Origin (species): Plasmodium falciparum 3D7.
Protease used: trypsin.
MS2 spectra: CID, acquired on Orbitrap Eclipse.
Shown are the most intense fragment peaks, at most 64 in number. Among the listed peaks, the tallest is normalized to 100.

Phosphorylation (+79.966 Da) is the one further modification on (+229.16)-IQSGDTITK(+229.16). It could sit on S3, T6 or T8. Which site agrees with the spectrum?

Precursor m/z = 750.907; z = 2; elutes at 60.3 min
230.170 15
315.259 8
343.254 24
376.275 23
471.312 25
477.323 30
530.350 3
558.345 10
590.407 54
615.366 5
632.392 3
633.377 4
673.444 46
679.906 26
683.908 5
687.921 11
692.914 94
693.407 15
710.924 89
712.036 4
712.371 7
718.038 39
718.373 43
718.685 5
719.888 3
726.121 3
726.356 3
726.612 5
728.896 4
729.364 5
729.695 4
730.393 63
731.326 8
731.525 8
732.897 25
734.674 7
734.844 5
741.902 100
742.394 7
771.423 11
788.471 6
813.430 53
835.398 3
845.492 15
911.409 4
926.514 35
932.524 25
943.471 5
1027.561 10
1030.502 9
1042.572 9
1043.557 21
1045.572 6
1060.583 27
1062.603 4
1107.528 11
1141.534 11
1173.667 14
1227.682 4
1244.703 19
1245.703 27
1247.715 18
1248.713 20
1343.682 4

Localized to T6: (+229.16)-IQSGDT(+79.97)ITK(+229.16). T6 accounts for y2 at 477.323, y3 at 590.407 and b6 at 911.409, which T8 cannot do. There is a fit between b3 at 558.345, b5 at 730.393 and y4 at 771.423 and T6, and none between b3 at 558.345, b5 at 730.393 and y4 at 771.423 and S3.

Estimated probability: 99%
Fragment annotation: intact tag 230.170, a1 315.259, b1 343.254, y1 376.275, b2 471.312, y2 477.323, a3 530.350, b3 558.345, y3 590.407, b4 615.366, y4-H3PO4 673.444, b5 730.393, p-H2O++ 741.902, p-NH3++ 742.394, y4 771.423, y5-H3PO4 788.471, b6-H3PO4 813.430, y6-H3PO4 845.492, b6 911.409, b7-H3PO4 926.514, y7-H3PO4 932.524, y6 943.471, b8-H3PO4 1027.561, y7 1030.502, y8-H3PO4 1060.583, b8-H2O 1107.528, y8-NH3 1141.534